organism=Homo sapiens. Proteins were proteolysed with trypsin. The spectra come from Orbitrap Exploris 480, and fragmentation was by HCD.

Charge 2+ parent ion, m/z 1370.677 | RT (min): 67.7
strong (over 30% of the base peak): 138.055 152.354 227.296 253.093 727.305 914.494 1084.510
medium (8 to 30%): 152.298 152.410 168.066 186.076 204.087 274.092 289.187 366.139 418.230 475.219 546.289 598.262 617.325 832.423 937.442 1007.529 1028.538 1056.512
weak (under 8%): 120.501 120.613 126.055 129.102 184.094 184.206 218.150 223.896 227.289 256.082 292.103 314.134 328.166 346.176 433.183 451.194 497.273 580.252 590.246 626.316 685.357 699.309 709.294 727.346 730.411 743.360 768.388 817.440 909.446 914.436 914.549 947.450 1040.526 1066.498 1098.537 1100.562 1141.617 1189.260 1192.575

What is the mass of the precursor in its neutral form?
2739.339 Da; that is (m/z − 1.00728) times 2.

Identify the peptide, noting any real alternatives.
1. HDPTFEPLFPSETTLNPSLAQEAAK: 99%

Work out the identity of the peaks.
* 129.102 = y1-H2O+
* 218.150 = y2+
* 253.093 = b2+
* 289.187 = y3+
* 314.134 = internal-DPT
* 328.166 = internal-PTF-H2O
* 346.176 = internal-PTF
* 418.230 = y4+
* 433.183 = b4-H2O+
* 451.194 = b4+
* 475.219 = internal-PTFE
* 497.273 = internal-PSLAQ
* 546.289 = y5+
* 580.252 = b5-H2O+
* 598.262 = b5+
* 617.325 = y6+
* 626.316 = internal-PSLAQE
* 685.357 = internal-PTFEPL
* 699.309 = a6+
* 709.294 = b6-H2O+
* 727.305 = b6+
* 730.411 = y7+
* 817.440 = y8+
* 909.446 = a8+
* 914.494 = y9+
* 937.442 = b8+
* 1007.529 = y19++
* 1028.538 = y10+
* 1056.512 = a9+
* 1066.498 = b9-H2O+
* 1084.510 = b9+
* 1141.617 = y11+

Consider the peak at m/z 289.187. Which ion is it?
The peak at m/z 289.187 is y3+: the last 3 residues (AAK), charge 1+.

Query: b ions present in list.
b2, b4, b5, b6, b8 and b9.

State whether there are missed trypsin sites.
Count: 0.